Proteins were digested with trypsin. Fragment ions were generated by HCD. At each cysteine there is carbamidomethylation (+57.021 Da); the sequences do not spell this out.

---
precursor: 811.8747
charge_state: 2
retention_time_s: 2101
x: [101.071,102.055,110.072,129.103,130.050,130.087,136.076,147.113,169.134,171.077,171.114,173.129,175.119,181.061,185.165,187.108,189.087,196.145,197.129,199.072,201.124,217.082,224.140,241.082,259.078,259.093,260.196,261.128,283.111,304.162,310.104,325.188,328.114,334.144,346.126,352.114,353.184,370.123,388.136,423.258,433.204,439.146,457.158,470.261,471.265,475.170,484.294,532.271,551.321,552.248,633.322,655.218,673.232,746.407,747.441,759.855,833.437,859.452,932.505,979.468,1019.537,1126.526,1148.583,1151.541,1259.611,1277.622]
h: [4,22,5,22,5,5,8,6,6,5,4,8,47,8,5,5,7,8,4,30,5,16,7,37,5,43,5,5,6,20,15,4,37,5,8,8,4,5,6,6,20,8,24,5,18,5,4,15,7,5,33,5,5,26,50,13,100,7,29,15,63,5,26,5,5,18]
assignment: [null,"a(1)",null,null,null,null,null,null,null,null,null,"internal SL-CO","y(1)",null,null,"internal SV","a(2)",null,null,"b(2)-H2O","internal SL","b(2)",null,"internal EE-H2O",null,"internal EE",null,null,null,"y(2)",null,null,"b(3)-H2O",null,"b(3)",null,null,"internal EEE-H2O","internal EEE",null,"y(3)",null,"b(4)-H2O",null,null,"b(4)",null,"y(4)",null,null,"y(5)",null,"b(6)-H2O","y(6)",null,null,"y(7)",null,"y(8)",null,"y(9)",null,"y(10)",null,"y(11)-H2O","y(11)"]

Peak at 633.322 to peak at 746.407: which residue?
Here the gap is 113.085, a match for leucine or isoleucine (L/I) with its residue mass of 113.084.

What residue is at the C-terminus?
Arginine, i.e. R.

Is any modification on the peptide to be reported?
The answer is no.

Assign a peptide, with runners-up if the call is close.
ESEEESVSLTVEER
Probability: 99%

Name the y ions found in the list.
y1, y2, y3, y4, y5, y6, y7, y8, y9, y10 and y11.

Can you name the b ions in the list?
b2, b3 and b4.

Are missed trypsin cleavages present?
Zero missed sites.

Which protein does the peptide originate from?
Histone demethylase UTY (UTY, O14607, Homo sapiens), residues 30 to 43.